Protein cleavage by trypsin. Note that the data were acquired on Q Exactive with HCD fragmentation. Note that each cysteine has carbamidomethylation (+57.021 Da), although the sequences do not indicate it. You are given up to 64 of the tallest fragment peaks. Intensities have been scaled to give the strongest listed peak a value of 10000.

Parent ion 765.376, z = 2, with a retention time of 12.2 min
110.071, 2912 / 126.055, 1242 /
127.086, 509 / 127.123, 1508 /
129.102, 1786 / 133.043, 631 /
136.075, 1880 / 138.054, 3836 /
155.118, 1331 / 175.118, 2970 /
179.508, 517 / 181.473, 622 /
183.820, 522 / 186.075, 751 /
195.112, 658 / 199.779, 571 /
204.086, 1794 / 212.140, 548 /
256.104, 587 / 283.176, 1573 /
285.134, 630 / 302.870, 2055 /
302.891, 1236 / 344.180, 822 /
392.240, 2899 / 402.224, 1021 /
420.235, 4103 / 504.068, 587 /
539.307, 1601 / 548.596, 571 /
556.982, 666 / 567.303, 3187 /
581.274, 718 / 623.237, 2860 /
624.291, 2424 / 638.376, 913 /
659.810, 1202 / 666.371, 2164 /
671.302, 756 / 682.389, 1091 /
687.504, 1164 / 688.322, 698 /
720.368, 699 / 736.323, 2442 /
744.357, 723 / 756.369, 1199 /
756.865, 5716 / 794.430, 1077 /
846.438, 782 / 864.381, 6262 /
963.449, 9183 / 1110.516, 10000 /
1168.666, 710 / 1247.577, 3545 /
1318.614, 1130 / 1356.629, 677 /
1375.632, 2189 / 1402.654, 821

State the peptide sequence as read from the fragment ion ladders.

The precursor at m/z 765.376, charge 2+, has a neutral mass of 1528.737 Da.

y series, C-terminal end first, starting from the mass of water plus a proton (19.018):
y1 175.118: +156.100 = R
y? 623.237: +448.119 = an open gap
y? 736.323: +113.086 = L/I
y? 864.381: +128.058 = Q
y? 963.449: +99.068 = V
y? 1110.516: +147.067 = F
y? 1247.577: +137.061 = H
y? 1318.614: +71.037 = A
y? 1375.632: +57.018 = G
Taking the last y ion from MH+ leaves 154.11 = K with the terminal +26.02

The b ions, taken from the N-terminus, build up from a proton (1.007):
b1 155.118: +154.111 = K with the terminal +26.02
b2 212.140: +57.022 = G
b3 283.176: +71.036 = A
b4 420.235: +137.059 = H
b5 567.303: +147.068 = F
b6 666.371: +99.068 = V
b7 794.430: +128.059 = Q

These steps get as far as [Delta:H(2)C(2)]-KGAHFVQL<gap 448.119>R, leaving the gaps open. Any L could be I.

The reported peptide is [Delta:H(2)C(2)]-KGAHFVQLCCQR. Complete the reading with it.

448.119 Da is C[Carbamidomethyl]C[Carbamidomethyl]Q, whose residues add up to 448.120.
Calculated mass 1528.739 Da; observed 1528.737 Da.

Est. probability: 90%
Annotation: 110.071: imm(H) | 127.123: a_1 | 133.043: imm(C(cam)) | 155.118: b_1 | 175.118: y_1 | 195.112: b_2-NH3 | 212.140: b_2 | 283.176: b_3 | 285.134: internal HF | 392.240: a_4 | 402.224: b_4-H2O | 420.235: b_4 | 539.307: a_5 | 567.303: b_5 | 623.237: y_4 | 624.291: y_9^2 | 638.376: a_6 | 659.810: y_10^2 | 666.371: b_6 | 688.322: y_11^2 | 736.323: y_5 | 756.369: parent-H2O^2 | 756.865: parent-NH3^2 | 794.430: b_7 | 864.381: y_6 | 963.449: y_7 | 1110.516: y_8 | 1247.577: y_9 | 1318.614: y_10 | 1375.632: y_11